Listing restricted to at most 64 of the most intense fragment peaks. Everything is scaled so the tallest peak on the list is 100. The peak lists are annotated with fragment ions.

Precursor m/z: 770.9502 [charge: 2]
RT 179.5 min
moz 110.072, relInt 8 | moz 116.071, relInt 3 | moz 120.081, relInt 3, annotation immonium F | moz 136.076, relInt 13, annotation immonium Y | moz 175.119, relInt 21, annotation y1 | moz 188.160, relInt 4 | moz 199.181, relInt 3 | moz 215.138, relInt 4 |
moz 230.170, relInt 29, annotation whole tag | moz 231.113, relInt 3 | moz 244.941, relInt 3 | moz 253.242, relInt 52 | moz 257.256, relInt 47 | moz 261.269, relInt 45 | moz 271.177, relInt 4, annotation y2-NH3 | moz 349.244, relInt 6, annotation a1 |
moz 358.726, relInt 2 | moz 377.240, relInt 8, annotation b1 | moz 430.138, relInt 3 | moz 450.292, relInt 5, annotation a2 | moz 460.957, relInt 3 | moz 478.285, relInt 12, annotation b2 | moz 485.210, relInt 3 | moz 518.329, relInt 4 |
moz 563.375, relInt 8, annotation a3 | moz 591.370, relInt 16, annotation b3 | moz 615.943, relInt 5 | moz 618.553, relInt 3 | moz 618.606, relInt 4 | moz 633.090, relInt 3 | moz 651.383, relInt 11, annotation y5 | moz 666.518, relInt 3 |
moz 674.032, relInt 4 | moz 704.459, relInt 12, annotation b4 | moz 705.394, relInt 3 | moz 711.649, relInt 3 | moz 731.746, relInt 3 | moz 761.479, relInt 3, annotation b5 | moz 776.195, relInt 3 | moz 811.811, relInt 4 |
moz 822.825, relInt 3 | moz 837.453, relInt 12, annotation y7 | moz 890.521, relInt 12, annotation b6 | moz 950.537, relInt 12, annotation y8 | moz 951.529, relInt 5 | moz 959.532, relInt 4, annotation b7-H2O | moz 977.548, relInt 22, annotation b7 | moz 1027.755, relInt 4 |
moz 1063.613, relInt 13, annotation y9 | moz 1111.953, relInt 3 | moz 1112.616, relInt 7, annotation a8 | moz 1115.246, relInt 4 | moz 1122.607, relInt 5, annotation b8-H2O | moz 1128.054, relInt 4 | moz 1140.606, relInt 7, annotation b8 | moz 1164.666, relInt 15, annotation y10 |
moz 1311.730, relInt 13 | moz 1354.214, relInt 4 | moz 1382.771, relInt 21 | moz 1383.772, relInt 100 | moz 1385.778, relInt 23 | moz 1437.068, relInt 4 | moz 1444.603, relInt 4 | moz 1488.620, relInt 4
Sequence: [TMT6plex]-FTLIGESYLIR (confidence 99%)
Mods: a TMT 6/10/11-plex tag on the N-terminus
Molecular formula: C70[13C]4H118N15[15N]O19
Monoisotopic mass: 1539.8864 Da
Precursor mass error: -0.3 ppm
Share of listed intensity explained: 38%
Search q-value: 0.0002
Measured neutral mass: 1539.886 Da
Stretches of unproven order: none

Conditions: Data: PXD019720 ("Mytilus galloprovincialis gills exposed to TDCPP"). The sample was sourced from Mytilus galloprovincialis. Sample conditions: run type: fraction series; material: gills; mixed conditions: control, solvent control (acetone) and TDCPP 10 µg/L at 7 and 28 days; extract: high pH reversed-phase peptide fraction; fraction: fraction 7. The proteins were cleaved with trypsin. Instrument for these spectra: LTQ Orbitrap Elite.